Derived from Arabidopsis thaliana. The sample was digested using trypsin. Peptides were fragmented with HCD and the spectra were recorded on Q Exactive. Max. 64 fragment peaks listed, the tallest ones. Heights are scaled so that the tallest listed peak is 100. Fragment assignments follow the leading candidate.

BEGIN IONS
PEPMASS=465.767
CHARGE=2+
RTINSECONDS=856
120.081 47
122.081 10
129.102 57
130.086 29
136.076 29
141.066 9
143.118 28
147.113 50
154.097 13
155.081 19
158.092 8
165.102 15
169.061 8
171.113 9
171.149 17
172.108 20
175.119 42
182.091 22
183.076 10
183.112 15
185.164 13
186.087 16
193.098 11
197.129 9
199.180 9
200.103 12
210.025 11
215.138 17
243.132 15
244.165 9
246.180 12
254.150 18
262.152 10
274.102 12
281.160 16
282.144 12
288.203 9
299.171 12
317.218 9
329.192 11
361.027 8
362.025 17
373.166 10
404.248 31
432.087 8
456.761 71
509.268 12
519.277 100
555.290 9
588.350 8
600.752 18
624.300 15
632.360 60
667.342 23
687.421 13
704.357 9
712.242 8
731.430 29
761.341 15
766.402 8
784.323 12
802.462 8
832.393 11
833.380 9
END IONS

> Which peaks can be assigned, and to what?
147.113 -> y(1)+ +K, 246.180 -> y(2)+ +V, 317.218 -> y(3)+ +A, 404.248 -> y(4)+ +S, 519.277 -> y(5)+ +N[+0.9840], 632.360 -> y(6)+ +L, 731.430 -> y(7)+ +V, 802.462 -> y(8)+ +A, 200.103 -> b(2)+ +QA, 299.171 -> b(3)+ +V, 129.102 -> y(1)-H2O+, 130.086 -> y(1)-NH3+, 182.091 -> b(2)-H2O+, 183.076 -> b(2)-NH3+, 281.160 -> b(3)-H2O+, 282.144 -> b(3)-NH3+, 509.268 -> b(5)-H2O+, 667.342 -> b(7)-H2O+, 766.402 -> b(8)-H2O+, 172.108 -> a(2)+, 456.761 -> prec-H2O++, 143.118 -> AV-CO internal, 171.113 -> AV internal, 274.102 -> N[+0.9840]SA internal

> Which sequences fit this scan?
QAVLN[+0.9840]SAVK
How sure: almost certain

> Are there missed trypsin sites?
No site was missed.

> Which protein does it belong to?
Thylakoid lumenal 16.5 kDa protein, chloroplastic (At4g02530, O22773), residues 99 to 107 (shared; other genes: 3).

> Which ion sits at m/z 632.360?
m/z: 632.360 | Ion: y(6)+ | Description: the last 6 residues (LNSAVK), charge 1+

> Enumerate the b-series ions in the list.
b2 and b3.